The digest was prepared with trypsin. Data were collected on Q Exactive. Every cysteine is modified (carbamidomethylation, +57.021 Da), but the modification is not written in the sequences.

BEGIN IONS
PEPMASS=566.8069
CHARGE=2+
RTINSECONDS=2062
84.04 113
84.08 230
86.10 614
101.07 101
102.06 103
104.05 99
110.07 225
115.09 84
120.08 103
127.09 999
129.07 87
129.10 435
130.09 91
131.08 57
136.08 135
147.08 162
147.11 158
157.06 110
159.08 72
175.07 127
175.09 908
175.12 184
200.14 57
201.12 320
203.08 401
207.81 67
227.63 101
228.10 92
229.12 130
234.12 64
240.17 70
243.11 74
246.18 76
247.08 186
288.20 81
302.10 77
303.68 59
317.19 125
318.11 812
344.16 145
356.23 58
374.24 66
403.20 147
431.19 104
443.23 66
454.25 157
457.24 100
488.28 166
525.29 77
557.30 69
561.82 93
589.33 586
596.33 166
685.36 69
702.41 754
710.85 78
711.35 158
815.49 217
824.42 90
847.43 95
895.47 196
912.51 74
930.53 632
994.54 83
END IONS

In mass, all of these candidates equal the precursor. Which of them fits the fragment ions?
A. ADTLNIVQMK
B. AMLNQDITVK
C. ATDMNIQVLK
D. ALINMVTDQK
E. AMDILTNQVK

Answer: E, AMDILTNQVK.

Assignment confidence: almost certain
Peaks accounted for:
* 147.11 = y1
* 246.18 = y2
* 374.24 = y3
* 488.28 = y4
* 589.33 = y5
* 702.41 = y6
* 815.49 = y7
* 930.53 = y8
* 203.08 = b2
* 318.11 = b3
* 431.19 = b4
* 129.10 = y1-H2O
* 130.09 = y1-NH3
* 356.23 = y3-H2O
* 912.51 = y8-H2O
* 175.09 = a2
* 403.20 = a4
* 201.12 = int. DI-CO
* 229.12 = int. DI
* 243.11 = int. NQ
* 247.08 = int. MD
* 344.16 = int. TNQ
* 443.23 = int. TNQV
* 457.24 = int. LTNQ
* 84.04 = immonium Q-NH3
* 84.08 = immonium K-NH3
* 86.10 = immonium L/I
* 101.07 = immonium Q
* 104.05 = immonium M